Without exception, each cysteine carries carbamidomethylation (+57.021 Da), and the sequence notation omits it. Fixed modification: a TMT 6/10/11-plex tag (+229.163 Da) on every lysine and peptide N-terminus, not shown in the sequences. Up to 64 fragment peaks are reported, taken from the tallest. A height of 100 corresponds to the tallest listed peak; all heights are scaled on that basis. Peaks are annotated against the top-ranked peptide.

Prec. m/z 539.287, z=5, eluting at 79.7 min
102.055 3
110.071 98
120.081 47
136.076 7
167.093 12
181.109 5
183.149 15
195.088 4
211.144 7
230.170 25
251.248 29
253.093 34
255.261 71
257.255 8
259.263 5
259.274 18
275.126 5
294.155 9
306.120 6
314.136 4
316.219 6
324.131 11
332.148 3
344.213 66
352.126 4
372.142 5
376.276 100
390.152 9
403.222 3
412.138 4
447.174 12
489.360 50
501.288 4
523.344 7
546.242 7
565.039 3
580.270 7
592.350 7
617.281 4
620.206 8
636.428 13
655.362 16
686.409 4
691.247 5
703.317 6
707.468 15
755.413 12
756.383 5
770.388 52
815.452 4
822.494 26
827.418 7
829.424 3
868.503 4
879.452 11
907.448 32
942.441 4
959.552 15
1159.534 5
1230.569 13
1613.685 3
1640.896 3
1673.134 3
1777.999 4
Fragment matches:
376.28,y1
489.36,y2
636.43,y3
707.47,y4
822.49,y5
959.55,y6
344.21,b1
655.36,b4
770.39,b5
907.45,b6
1159.53,b8
580.27,b8²⁺
1230.57,b9
316.22,a1
879.45,a6
167.09,int GH-CO
183.15,int PI-CO
195.09,int GH
211.14,int PI
253.09,int DH
275.13,int HH
294.16,int VGH
324.13,int HDA
332.15,int GHH
390.15,int DHH
447.17,int GHHD
110.07,immonium H
120.08,immonium F
230.17,cleaved tag
Proposed peptide: NPVDDHHDAPIVGHHDAFLK
Reliability: 0.99
Modifications: only the fixed ones
Formula: C115[13C]8H184N32[15N]2O34
Calculated monoisotopic mass: 2691.3923 Da
Matched intensity: 72%
Neutral mass: 2691.399 Da
Cleavage: one end was not made by the enzyme

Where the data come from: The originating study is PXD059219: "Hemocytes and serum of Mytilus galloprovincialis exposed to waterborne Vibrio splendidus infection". Species sampled: Mytilus galloprovincialis. Conditions of this sample: run type: fraction series; material: hemocytes; tmt mix: 5 control and 5 Vibrio splendidus infected pools; fraction: high pH fraction 4. The peptides result from digestion with trypsin. What were the spectra measured on? LTQ Orbitrap Elite.